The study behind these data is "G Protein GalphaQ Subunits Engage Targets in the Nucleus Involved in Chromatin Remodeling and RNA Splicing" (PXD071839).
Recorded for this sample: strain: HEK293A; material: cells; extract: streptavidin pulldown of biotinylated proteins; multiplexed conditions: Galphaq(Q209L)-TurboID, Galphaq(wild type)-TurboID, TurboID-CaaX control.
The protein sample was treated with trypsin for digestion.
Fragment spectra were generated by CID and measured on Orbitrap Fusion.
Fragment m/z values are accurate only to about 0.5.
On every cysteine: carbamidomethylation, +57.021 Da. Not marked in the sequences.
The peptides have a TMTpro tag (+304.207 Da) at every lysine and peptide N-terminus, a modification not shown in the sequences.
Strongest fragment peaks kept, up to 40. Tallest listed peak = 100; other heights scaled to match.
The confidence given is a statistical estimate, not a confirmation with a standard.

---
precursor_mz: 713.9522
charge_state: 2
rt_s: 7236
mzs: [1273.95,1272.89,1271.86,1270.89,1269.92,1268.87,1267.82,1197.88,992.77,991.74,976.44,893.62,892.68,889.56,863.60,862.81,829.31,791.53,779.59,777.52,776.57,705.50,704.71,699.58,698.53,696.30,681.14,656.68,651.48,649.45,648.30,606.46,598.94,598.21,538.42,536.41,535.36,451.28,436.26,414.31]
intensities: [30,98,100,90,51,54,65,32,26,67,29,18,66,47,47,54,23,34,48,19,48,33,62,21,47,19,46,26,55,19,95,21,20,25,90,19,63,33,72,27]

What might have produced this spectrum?
1) MVLQLSK | 99%

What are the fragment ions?
mz,ion
436.26,b1
451.28,y1
535.36,b2
536.41,b2 13C
538.42,y2
651.48,y3
704.71,p-H2O++
776.57,b4
777.52,b4 13C
779.59,y4
889.56,b5
892.68,y5
893.62,y5 13C
991.74,y6
992.77,y6 13C

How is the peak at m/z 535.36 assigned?
That peak, m/z 535.36, is b2: the first 2 residues (MV), charge 1+.

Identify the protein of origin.
CCR4-NOT transcription complex subunit 9 (CNOT9, Q92600), residues 216 to 222.